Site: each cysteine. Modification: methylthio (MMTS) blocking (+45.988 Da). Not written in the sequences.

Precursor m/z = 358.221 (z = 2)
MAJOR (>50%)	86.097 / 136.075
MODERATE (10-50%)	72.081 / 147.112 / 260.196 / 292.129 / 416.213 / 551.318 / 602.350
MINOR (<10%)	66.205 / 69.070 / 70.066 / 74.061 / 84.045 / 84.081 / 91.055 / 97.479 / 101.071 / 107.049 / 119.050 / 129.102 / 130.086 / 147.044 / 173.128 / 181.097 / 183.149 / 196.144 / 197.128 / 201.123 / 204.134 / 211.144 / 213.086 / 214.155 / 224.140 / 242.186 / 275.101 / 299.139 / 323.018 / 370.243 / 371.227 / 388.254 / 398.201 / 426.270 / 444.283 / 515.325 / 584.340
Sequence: ISASPLK
Probability: 99%
Explained intensity: 51%; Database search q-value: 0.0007; Protein: Translation initiation factor eIF2B subunit epsilon (GCD6, P32501); Position in protein: 432-438; Taxon: Saccharomyces cerevisiae; Measured neutral mass: 714.427 Da
Peak annotations: 147.112 [y1] | 260.196 [y2] | 444.283 [y4] | 602.350 [y6] | 201.123 [b2] | 129.102 [y1-H2O] | 130.086 [y1-NH3] | 242.186 [y2-H2O] | 426.270 [y4-H2O] | 584.340 [y6-H2O] | 551.318 [b6-H2O] | 173.128 [a2] | 183.149 [int(PL-CO)] | 211.144 [int(PL)] | 70.066 [imm. P] | 84.081 [imm. K-NH3] | 86.097 [imm. L/I]

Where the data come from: Organism: Saccharomyces cerevisiae. Recorded for this sample: material: whole cell lysate, affinity pulldown eluate; medium: YPD; time: mid-exponential phase. Protein digestion was performed with trypsin. MS instrument: Q Exactive.